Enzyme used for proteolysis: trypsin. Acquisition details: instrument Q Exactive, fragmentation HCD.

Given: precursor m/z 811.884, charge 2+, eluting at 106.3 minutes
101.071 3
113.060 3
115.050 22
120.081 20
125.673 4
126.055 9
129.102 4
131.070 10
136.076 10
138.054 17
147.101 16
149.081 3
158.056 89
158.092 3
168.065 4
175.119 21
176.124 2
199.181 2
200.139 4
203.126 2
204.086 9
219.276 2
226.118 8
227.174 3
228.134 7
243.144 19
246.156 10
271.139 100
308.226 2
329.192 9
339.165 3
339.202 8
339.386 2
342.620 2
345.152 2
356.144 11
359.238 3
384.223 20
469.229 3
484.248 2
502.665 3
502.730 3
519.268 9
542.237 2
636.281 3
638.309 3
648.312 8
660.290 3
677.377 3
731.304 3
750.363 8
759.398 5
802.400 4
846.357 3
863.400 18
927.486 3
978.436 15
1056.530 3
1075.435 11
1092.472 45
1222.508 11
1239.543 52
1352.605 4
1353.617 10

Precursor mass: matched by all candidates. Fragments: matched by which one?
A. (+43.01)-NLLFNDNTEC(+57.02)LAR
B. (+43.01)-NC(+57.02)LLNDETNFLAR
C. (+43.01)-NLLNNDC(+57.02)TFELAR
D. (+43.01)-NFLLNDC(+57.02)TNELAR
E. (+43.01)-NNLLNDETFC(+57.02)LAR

(+43.01)-NLLFNDNTEC(+57.02)LAR, choice A. Matched b and y ions stand at 12 for A, 4 for B, 8 for C, 7 for D and 5 for E.

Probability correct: 0.90
Marked peaks: 120.08 immonium F | 158.06 b1 | 158.09 y1-NH3 | 175.12 y1 | 176.12 y1 13C | 199.18 int(LL-CO) | 227.17 int(LL) | 243.14 a2 | 246.16 y2 | 271.14 b2 | 359.24 y3 | 384.22 b3 | 519.27 y4 | 648.31 y5 | 863.40 y7 | 978.44 y8 | 1075.44 y9-NH3 | 1092.47 y9 | 1222.51 y10-NH3 | 1239.54 y10